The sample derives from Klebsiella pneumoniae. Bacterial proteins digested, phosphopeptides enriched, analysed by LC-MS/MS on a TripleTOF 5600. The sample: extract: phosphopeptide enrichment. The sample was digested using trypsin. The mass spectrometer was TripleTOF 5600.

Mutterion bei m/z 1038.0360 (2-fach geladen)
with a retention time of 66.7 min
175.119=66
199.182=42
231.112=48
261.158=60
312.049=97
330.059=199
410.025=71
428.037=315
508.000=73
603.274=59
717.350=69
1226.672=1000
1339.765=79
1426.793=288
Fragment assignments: 175.119 y1 +R; 717.350 y6; 1226.672 y11; 1339.765 y12 +I; 1426.793 y13 +S; 231.112 b2-H2O
ID: FTEDGVSIPVTVIEVEANR 90%
Modified residues: none
Chemical formula: C91H147N23O32
Monoisotopic mass: 2074.0582 Da
Error: -0.4 ppm
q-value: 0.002
Protein match: Large ribosomal subunit protein uL3 (rplC, A6TEX2)
Neutral mass: 2074.057 Da
Residues the ladder does not order: F1-V6, P9-I13, E14-N18